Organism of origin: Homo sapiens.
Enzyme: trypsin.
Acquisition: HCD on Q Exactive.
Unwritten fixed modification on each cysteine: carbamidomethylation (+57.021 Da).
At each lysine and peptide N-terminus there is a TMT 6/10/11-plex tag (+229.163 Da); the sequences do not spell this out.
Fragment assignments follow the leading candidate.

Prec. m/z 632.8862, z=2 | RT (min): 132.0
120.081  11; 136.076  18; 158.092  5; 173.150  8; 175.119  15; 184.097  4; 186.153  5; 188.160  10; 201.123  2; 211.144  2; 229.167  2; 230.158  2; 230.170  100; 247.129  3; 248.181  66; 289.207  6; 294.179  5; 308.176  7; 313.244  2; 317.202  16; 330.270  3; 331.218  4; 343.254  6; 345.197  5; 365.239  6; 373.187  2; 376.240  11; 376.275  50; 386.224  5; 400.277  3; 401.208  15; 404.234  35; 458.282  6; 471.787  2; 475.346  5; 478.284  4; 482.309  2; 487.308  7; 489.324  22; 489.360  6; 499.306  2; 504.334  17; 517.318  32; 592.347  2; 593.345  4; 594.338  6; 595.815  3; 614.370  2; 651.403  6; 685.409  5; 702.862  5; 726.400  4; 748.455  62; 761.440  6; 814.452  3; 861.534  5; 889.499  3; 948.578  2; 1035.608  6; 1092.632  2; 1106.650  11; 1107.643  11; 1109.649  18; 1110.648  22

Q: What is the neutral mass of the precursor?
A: It comes to 1263.758 Da, via (m/z − 1.00728) × 2.

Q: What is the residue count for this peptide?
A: It has 7 residues.

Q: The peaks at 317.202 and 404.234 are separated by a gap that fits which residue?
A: Gap of 87.032 observed, consistent with residue mass 87.032 for serine (S).

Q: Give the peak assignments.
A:
| m/z | ion |
|---|---|
| 376.275 | y1 |
| 504.334 | y2 |
| 651.403 | y3 |
| 748.455 | y4 |
| 861.534 | y5 |
| 948.578 | y6 |
| 317.202 | b1 |
| 404.234 | b2 |
| 517.318 | b3 |
| 614.370 | b4 |
| 761.440 | b5 |
| 889.499 | b6 |
| 487.308 | y2-NH3 |
| 386.224 | b2-H2O |
| 499.306 | b3-H2O |
| 289.207 | a1 |
| 376.240 | a2 |
| 489.324 | a3 |
| 201.123 | int(SL) |
| 211.144 | int(LP) |
| 373.187 | int(PFQ) |
| 120.081 | immonium F |
| 230.170 | cleaved tag |

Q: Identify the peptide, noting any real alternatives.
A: SSLPFQK
Confidence: 99%

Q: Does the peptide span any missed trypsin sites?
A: There are none.

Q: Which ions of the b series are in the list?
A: b1, b2, b3, b4, b5 and b6.

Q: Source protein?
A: Nuclear transport factor 2 (NUTF2, P61970), residues 57 to 63.